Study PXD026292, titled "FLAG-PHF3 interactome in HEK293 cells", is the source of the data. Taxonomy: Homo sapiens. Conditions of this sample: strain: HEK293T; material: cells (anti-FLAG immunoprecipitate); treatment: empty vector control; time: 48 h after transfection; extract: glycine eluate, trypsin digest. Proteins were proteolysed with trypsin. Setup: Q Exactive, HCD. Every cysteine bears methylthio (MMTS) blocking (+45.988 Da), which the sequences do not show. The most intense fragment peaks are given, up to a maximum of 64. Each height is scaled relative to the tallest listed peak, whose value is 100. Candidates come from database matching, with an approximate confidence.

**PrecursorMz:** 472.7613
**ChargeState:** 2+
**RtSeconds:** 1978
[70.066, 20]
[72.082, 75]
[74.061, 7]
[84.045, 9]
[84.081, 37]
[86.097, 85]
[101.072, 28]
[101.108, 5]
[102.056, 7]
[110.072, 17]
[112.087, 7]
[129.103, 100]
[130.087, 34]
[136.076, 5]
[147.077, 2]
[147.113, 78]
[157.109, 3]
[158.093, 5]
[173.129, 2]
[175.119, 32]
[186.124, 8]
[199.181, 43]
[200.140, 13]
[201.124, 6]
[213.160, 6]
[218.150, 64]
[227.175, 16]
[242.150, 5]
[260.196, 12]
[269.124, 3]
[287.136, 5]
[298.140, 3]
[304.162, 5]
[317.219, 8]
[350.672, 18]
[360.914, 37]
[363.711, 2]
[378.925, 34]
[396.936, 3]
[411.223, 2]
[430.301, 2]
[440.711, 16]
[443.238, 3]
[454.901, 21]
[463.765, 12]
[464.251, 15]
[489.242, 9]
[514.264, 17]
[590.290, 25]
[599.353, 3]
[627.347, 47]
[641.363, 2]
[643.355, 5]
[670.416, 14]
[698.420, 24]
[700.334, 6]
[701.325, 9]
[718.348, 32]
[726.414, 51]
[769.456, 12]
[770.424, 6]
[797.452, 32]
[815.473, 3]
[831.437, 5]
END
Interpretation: LLQTGQER (prob. 0.99)
PTMs: none
Bond coverage: 6 of 7
Organism: Homo sapiens
Precursor neutral mass: 943.508 Da
Fragment matches: 74.061 T immonium | 84.045 E-H2O immonium | 86.097 L/I immonium | 101.072 Q immonium | 102.056 E immonium | 112.087 R-NH3 immonium | 157.109 y1-H2O | 158.093 y1-NH3 | 175.119 y1 | 199.181 a2 | 227.175 b2 | 287.136 y2-NH3 | 304.162 y2 | 350.672 y6-H2O^2+ | 464.251 precursor-NH3^2+ | 489.242 y4 | 590.290 y5 | 641.363 b6 | 700.334 y6-H2O | 701.325 y6-NH3 | 718.348 y6 | 831.437 y7
Likely co-fragmented peptide: RVEELVAK, charge 2, m/z 472.28; its peaks: 147.113 y1 | 218.150 y2 | 317.219 y3 | 430.301 y4 | 514.264 b4 | 627.347 b5 | 726.414 b6 | 797.452 b7